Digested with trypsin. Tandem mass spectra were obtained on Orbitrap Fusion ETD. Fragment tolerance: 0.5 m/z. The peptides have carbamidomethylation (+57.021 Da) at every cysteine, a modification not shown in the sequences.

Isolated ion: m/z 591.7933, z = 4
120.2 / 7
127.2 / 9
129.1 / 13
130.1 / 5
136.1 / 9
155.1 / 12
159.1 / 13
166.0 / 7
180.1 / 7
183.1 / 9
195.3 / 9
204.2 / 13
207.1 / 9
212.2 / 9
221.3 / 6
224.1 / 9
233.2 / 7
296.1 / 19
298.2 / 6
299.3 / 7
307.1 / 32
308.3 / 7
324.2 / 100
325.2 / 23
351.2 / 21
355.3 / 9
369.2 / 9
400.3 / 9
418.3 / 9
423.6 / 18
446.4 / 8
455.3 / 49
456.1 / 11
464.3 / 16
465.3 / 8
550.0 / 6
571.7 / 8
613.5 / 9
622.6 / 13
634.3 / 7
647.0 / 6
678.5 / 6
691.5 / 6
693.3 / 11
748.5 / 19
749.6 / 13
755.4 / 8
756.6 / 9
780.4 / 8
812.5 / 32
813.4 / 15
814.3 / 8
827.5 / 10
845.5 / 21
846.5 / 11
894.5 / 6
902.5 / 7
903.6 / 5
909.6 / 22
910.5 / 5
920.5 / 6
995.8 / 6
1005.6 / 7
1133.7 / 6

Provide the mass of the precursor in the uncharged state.
2363.144 Da, where the mass equals 4 times (m/z − 1.00728).

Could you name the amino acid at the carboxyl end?
K, lysine.

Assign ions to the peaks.
b2 324.2
y9^2 455.3
y8 812.5
b2-NH3 307.1
y9 909.6
y3 351.2
a2 296.1
y4 464.3
y8 iso1 813.4
b10^2 622.6
immonium W 159.1
y2 204.2
b10-H2O^2 613.5
immonium Y 136.1
y7 755.4
immonium F 120.2
b5 678.5
b7-H2O 920.5

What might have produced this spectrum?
{"WHPEKPYGM[Oxidation]TLVPGGSFIM[Oxidation]GK": "very high, 99%"}

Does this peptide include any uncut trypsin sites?
None were missed.